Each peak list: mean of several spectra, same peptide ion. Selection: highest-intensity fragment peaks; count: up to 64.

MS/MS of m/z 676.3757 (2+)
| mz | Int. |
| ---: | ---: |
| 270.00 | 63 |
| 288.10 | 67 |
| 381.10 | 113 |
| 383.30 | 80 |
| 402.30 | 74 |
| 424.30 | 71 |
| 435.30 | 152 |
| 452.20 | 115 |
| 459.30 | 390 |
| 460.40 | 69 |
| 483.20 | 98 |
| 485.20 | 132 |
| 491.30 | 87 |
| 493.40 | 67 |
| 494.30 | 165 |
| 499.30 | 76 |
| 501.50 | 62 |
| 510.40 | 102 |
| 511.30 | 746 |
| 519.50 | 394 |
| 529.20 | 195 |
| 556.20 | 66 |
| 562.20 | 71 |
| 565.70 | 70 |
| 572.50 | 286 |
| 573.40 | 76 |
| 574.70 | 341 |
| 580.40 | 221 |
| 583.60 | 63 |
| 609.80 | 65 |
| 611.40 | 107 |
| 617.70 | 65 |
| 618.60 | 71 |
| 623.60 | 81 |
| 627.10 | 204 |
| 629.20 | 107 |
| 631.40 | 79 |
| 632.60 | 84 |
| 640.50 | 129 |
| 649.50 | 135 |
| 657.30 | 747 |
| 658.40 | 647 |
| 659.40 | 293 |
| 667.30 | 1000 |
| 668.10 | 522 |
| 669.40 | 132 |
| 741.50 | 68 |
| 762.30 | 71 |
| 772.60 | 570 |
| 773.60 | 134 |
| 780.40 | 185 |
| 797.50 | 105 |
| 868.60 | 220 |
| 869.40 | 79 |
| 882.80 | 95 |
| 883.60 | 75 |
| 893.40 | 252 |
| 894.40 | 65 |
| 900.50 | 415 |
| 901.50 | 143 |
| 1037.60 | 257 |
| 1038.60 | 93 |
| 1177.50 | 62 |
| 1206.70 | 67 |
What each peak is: 288.10 [y2], 402.30 [y3], 459.30 [y4], 572.50 [y5], 772.60 [y7], 900.50 [y8], 1037.60 [y9], 519.50 [y9^2], 627.10 [y11^2], 452.20 [b4], 580.40 [b5], 780.40 [b7], 893.40 [b8], 1177.50 [b11], 510.40 [y9-H2O^2], 435.30 [b4-NH3], 562.20 [b5-H2O], 762.30 [b7-H2O], 424.30 [a4], 460.40 [y4 13C], 573.40 [y5 13C], 773.60 [y7 13C], 894.40 [b8 13C], 901.50 [y8 13C], 1038.60 [y9 13C]
Possible identities:
  VSQHQSLLGNIR - 99%
Formula: C57H98N20O18
Cleavages seen: 9 of 11
From protein: ATP synthase F(1) complex subunit alpha, mitochondrial (Atp5f1a, P15999)
Residues: 516-527
Stretches of unproven order: S2-Q3, S6-L7

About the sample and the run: organism=Rattus norvegicus. Fragmentation was done with CID. The fragment scans are low resolution (about ±0.5 m/z).